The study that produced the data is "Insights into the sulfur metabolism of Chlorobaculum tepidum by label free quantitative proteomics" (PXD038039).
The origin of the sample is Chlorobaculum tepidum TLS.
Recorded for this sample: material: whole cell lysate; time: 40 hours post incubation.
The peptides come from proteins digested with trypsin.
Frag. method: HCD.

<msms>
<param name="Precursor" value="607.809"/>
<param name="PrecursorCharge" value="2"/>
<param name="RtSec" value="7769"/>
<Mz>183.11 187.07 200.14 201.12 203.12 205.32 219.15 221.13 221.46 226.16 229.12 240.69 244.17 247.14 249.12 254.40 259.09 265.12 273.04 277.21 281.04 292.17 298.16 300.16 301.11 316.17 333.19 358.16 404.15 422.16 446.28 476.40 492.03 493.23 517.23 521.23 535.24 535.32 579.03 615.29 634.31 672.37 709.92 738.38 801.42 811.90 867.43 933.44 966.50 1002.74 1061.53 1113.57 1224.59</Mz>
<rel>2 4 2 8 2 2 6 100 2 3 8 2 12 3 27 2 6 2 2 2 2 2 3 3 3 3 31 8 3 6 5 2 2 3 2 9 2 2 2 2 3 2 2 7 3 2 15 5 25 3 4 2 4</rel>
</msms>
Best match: TFVEEYIWK [0.99]
Modifications: none
Formula: C60H83N11O16
Calculated mass: 1213.6019 Da
Intensity explained: 75%
Backbone bonds with an ion: 6 of 8
Organism: Chlorobaculum tepidum
Observed mass: 1213.603 Da
Peaks accounted for: 201.12 -> int. VE-CO; 219.15 -> int. FV-CO; 221.13 -> a2; 229.12 -> int. VE; 247.14 -> int. FV; 249.12 -> b2; 259.09 -> int. EE; 316.17 -> y2-NH3; 333.19 -> y2; 358.16 -> int. VEE; 404.15 -> int. EEY-H2O; 422.16 -> int. EEY; 446.28 -> y3; 521.23 -> int. VEEY; 535.24 -> int. EEYI; 738.38 -> y5; 867.43 -> y6; 966.50 -> y7; 1113.57 -> y8